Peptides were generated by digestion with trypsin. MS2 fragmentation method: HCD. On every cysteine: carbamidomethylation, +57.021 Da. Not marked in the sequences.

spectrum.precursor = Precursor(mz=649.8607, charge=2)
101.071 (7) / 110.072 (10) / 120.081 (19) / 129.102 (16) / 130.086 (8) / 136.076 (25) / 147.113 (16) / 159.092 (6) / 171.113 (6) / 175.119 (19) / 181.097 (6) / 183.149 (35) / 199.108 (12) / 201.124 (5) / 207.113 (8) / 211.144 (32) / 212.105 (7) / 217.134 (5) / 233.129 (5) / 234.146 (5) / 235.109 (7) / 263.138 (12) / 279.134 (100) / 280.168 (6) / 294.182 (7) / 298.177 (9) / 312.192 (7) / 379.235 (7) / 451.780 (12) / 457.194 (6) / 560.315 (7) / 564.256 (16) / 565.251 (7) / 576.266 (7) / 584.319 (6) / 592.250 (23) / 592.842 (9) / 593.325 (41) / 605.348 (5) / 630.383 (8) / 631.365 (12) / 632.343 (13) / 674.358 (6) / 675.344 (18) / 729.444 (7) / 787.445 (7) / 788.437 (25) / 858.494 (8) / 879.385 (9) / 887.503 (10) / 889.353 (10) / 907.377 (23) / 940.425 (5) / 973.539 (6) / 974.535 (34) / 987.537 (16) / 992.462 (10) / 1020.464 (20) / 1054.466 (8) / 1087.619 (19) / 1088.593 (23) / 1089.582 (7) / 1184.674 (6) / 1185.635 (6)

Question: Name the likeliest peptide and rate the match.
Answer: IPTEEVVAEALK (confidence 0.99)

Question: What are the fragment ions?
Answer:
* 147.113 = y1
* 630.383 = y6
* 858.494 = y8
* 987.537 = y9
* 1088.593 = y10
* 1185.635 = y11
* 593.325 = y11++
* 211.144 = b2
* 312.192 = b3
* 129.102 = y1-H2O
* 130.086 = y1-NH3
* 584.319 = y11-H2O++
* 294.182 = b3-H2O
* 183.149 = a2
* 457.194 = internal PTEE

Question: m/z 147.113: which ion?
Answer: The ion y1 gives the peak at m/z 147.113; it corresponds to the last residue (K), charge 1+.